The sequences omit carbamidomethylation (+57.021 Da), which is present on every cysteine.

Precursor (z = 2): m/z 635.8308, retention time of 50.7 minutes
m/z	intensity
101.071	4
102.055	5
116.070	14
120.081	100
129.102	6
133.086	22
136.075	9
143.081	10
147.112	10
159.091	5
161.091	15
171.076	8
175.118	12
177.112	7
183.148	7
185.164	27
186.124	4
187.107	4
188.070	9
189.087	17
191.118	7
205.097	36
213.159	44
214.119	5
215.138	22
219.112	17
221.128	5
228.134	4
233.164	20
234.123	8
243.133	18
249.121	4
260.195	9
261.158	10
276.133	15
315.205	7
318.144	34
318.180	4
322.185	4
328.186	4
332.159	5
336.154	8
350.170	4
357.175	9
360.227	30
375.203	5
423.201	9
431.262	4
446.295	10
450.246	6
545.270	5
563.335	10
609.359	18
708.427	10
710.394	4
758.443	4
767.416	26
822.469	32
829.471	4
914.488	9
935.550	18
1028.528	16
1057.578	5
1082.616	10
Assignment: LENFGFIQFR
Conf.: 99%
Calculated monoisotopic mass: 1269.6506 Da; Intensity explained: 30%; Precursor neutral mass: 1269.647 Da
Annotated peaks: 175.118 [y1] | 322.185 [y2] | 450.246 [y3] | 563.335 [y4] | 710.394 [y5] | 767.416 [y6] | 914.488 [y7] | 1028.528 [y8] | 243.133 [b2] | 357.175 [b3] | 215.138 [a2] | 318.180 [int. GFI] | 101.071 [imm(Q)] | 102.055 [imm(E)] | 120.081 [imm(F)]

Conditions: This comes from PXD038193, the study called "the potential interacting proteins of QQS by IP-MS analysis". The sample under study is from Arabidopsis thaliana. The proteins underwent trypsin digestion. The instrument was LTQ, and the fragmentation method was HCD.